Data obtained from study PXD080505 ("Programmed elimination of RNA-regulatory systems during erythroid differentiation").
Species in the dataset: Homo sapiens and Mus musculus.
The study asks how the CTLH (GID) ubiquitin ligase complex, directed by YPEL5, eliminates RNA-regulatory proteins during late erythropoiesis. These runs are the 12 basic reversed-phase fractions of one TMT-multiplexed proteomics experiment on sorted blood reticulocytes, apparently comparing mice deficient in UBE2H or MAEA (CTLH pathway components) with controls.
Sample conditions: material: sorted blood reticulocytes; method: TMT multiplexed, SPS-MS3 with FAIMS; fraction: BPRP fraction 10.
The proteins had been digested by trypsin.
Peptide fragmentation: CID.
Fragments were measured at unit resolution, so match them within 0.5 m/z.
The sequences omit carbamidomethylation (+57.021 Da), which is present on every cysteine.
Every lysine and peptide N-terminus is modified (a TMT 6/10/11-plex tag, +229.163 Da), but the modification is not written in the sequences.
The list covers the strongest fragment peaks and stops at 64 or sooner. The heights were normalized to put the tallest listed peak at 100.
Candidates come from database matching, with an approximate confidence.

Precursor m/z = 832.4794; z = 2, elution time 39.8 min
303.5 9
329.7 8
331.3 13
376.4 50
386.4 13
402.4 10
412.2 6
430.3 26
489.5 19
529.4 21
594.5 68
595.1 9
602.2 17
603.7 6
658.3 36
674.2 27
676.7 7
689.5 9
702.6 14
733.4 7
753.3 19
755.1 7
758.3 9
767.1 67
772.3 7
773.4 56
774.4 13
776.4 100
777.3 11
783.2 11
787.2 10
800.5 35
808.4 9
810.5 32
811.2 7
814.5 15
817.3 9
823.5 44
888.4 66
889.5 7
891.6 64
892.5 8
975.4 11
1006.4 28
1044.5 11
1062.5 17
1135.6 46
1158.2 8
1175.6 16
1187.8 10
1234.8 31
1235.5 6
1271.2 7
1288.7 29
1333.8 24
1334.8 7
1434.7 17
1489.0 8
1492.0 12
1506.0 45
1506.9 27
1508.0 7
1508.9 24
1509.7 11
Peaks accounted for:
331.3	b1
376.4	y1
402.4	a2
412.2	b2-H2O
430.3	b2
489.5	y2
529.4	b3
658.3	b4
689.5	y4
773.4	b5
774.4	b5 13C
776.4	y5
777.3	y5 13C
823.5	precursor-H2O^2
888.4	b6
889.5	b6 13C
891.6	y6
892.5	y6 13C
975.4	b7
1006.4	y7
1044.5	b8-H2O
1062.5	b8
1135.6	y8
1175.6	b9
1234.8	y9
1288.7	b10
1333.8	y10
1334.8	y10 13C
Sequence: TVVEDDSSLIK (confidence 99%)
Precursor mass error: -0.2 ppm
Bonds covered: 10 of 10
Source protein: 2-5A-dependent ribonuclease (Rnasel, Q05921)
Location: 21-31
Organism: Mus musculus
Precursor neutral mass: 1662.944 Da